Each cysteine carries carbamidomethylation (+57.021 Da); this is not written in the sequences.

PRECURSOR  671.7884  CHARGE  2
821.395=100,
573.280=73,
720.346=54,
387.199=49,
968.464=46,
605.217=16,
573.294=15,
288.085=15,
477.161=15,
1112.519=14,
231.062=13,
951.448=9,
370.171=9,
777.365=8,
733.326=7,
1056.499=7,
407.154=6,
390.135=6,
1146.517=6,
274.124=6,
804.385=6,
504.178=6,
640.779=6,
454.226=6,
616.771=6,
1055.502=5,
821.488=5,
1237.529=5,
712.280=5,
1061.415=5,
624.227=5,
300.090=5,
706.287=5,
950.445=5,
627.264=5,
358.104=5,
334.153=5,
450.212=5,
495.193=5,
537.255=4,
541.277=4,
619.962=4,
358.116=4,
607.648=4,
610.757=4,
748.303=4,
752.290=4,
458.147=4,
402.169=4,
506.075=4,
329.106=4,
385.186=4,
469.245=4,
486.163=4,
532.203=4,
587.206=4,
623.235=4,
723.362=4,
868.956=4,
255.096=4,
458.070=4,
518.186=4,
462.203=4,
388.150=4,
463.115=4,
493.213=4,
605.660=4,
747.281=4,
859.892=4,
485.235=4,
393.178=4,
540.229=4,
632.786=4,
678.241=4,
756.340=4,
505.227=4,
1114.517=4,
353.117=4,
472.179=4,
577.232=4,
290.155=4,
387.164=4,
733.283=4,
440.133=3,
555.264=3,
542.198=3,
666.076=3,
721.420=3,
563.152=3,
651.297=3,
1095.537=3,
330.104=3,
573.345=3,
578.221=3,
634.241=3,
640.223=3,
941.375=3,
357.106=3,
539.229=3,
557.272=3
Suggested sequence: DDGSFTFWPDR
Reliability: confident
Precursor error: -0.2 ppm | Matched intensity: 56% | Bond coverage: 7 of 10 | From protein: Uncharacterized protein (LOC116042790, A0A8C9WZR1) | Precursor neutral mass: 1341.562 Da
Fragment matches:
m/z 387.199: y3
m/z 573.280: y4
m/z 720.346: y5
m/z 821.395: y6
m/z 968.464: y7
m/z 1055.502: y8
m/z 1112.519: y9
m/z 231.062: b2
m/z 288.085: b3
m/z 623.235: b6
m/z 370.171: y3-NH3
m/z 555.264: y4-H2O
m/z 950.445: y7-H2O
m/z 951.448: y7-NH3
m/z 357.106: b4-H2O
m/z 504.178: b5-H2O
m/z 605.217: b6-H2O
m/z 752.290: b7-H2O
m/z 334.153: int. FW
m/z 393.178: int. GSFT
m/z 407.154: int. DGSF
m/z 1056.499: y8 iso1

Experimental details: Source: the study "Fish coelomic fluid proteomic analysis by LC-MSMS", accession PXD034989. Enzyme used for proteolysis: trypsin. Instrument used: timsTOF Pro.